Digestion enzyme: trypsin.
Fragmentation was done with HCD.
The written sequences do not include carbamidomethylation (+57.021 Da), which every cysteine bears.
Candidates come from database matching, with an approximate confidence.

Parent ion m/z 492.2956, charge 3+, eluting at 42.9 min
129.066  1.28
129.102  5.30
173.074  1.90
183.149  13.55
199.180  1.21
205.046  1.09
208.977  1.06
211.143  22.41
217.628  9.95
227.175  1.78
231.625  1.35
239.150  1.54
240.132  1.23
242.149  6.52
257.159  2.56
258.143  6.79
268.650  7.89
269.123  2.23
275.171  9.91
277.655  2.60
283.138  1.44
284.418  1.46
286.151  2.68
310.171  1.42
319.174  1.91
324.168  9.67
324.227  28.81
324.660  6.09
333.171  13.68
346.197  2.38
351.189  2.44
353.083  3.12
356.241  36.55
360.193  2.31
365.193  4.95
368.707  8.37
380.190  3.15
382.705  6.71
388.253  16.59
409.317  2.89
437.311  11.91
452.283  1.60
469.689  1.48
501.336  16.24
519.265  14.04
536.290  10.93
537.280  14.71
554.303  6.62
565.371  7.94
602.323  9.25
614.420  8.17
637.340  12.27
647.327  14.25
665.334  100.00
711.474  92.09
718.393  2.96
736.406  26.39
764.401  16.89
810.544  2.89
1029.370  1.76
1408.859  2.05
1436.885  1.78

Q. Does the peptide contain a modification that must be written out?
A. The answer is no.

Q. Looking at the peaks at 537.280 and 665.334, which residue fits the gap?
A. Gap 128.054: glutamine (Q), residue mass 128.059.

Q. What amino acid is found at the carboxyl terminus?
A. Lysine, K.

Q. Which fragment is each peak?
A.
275.171  y2
388.253  y3
501.336  y4
614.420  y5
711.474  y6
356.241  y6²⁺
810.544  y7
286.151  b2
537.280  b5
665.334  b6
333.171  b6²⁺
764.401  b7
382.705  b7²⁺
129.102  y1-H2O
257.159  y2-H2O
258.143  y2-NH3
269.123  b2-NH3
365.193  b3-H2O
231.625  b4-H2O²⁺
519.265  b5-H2O
647.327  b6-H2O
324.168  b6-H2O²⁺
324.660  b6-NH3²⁺
637.340  a6
736.406  a7
183.149  internal PL-CO
199.180  internal LI-CO
211.143  internal PL
227.175  internal LI
242.149  internal IQ
283.138  internal PGQ
324.227  internal PLI
380.190  internal PPGQ
437.311  internal PLII
565.371  internal PLIIQ

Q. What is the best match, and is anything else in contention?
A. ERPPGQVPLIIQK
Confidence: very strong, 99%